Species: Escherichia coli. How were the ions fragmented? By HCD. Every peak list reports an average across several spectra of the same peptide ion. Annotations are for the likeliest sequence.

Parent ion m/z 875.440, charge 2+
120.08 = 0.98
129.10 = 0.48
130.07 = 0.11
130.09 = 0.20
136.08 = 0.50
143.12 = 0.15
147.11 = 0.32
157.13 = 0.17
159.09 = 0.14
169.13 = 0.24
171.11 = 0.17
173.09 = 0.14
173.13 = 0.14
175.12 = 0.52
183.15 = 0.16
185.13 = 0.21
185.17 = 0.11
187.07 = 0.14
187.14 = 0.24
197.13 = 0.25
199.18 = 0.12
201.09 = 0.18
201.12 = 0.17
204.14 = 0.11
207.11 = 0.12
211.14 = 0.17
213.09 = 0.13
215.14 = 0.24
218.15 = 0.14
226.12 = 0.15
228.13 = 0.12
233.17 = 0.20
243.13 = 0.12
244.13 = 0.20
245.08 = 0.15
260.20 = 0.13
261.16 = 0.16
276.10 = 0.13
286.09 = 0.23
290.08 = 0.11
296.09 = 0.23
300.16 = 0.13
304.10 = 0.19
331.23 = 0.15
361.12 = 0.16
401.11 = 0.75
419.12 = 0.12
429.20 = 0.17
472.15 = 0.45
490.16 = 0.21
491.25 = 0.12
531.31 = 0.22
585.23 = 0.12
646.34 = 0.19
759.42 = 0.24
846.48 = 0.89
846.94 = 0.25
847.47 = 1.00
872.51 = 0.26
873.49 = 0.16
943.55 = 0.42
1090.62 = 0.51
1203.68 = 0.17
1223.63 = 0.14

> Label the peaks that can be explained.
y1 +K: 147.11
y2 +A: 218.15
y3 +L: 331.23
y5 +AE: 531.31
y6 +D: 646.34
y7 +L: 759.42
y8 +L: 872.51
y9 +A: 943.55
y10 +F: 1090.62
b1 +[Propionamide]-E: 201.09
b2 +C[Carbamidomethyl]: 361.12
y1-18: 129.10
y1-17: 130.09
y2-17: 201.12
a1: 173.09
int(DAL): 300.16
int(LDAE): 429.20
imm(F): 120.08

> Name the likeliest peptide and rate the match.
  [Propionamide]-EC[Carbamidomethyl]DALFALLDAELAK (99%)

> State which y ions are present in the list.
y1, y2, y3, y5, y6, y7, y8, y9 and y10.

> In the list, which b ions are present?
b1 and b2.